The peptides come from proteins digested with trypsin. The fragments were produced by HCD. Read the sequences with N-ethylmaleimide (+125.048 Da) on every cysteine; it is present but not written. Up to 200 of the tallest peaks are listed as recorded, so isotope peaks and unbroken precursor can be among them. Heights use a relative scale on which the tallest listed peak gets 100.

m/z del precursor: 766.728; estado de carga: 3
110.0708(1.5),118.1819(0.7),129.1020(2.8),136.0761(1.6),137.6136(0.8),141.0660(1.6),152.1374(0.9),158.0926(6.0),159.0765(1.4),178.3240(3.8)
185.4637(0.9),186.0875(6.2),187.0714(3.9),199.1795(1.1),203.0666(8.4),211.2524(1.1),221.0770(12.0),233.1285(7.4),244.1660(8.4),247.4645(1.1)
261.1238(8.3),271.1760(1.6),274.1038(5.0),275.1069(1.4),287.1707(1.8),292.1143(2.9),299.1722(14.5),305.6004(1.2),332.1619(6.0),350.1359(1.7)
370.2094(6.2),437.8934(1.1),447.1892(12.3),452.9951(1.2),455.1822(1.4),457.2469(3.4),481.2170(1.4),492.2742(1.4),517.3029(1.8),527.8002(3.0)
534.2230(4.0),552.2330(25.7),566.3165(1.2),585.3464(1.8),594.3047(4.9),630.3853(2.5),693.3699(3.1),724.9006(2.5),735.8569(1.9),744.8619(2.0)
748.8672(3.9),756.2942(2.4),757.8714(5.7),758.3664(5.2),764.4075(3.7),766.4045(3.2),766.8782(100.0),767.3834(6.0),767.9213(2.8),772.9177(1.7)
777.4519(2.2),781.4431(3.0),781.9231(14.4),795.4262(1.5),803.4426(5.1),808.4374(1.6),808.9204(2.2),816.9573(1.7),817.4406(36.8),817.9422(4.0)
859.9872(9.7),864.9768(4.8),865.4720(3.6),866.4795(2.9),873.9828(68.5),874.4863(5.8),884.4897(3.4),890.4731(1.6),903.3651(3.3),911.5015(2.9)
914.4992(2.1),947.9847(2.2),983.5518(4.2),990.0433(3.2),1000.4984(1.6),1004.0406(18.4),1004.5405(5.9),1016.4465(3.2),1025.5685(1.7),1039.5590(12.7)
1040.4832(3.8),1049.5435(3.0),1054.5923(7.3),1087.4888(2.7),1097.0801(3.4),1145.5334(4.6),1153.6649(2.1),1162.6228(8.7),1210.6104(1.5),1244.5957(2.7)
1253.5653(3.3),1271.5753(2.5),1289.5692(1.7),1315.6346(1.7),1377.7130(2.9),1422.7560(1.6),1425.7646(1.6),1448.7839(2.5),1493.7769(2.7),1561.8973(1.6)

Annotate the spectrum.
| m/z | ion |
|---|---|
| 873.9828 | b_18^2 |
| 817.4406 | b_17^2 |
| 552.2330 | y_5 |
| 1004.0406 | b_20^2 |
| 299.1722 | b_3 |
| 781.9231 | b_16^2 |
| 1039.5590 | b_21^2 |
| 447.1892 | internal PYAD |
| 221.0770 | y_2 |
| 203.0666 | y_2-18 |
| 261.1238 | internal PY |
| 233.1285 | internal PY-28 |
| 1054.5923 | b_11 |
| 370.2094 | b_4 |
| 186.0875 | b_2 |
| 158.0926 | a_2 |
| 332.1619 | internal PYA |
| 1004.5405 | b_20^2 isotope |
| 874.4863 | b_18^2 isotope |
| 274.1038 | y_3-18 |
| 864.9768 | b_18-18^2 |
| 1145.5334 | y_11 |
| 983.5518 | b_10 |
| 817.9422 | b_17^2 isotope |
| 534.2230 | y_5-18 |
| 187.0714 | internal AD |
| 865.4720 | b_18-18^2 isotope |
| 457.2469 | b_5 |
| 884.4897 | b_9 |
| 1097.0801 | b_22^2 |
| 527.8002 | b_11^2 |
| 292.1143 | y_3 |
| 1244.5957 | y_12 |
| 808.9204 | b_17-17^2 |
| 1153.6649 | b_12 |
| 287.1707 | internal ASK |
| 585.3464 | b_6 |
| 772.9177 | b_16-18^2 |
| 1315.6346 | y_13 |
| 350.1359 | internal YAD |
| 141.0660 | internal AS-18 |
| 136.0761 | immonium Y |
| 1425.7646 | b_15 |
| 271.1760 | a_3 |
| 808.4374 | b_17-18^2 |
| 1000.4984 | y_20^2 |
| 110.0708 | immonium H |
| 159.0765 | internal AS |
| 492.2742 | b_10^2 |
| 275.1069 | y_3-18 isotope |
| 455.1822 | y_4 |

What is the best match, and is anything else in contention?
NALASKPTTVAVGNTHALPYADS
Certainty: 99%

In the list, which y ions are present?
y2, y3, y4, y5, y11, y12, y13 and y20.

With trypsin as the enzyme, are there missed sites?
Missed sites: 0.

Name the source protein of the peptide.
Cytochrome b-c1 complex subunit 2, mitochondrial (Rt10032_c02g1082, A0A511KAP6, Rhodotorula toruloides), residues 430 to 452 (not unique: other genes encoding it, 2).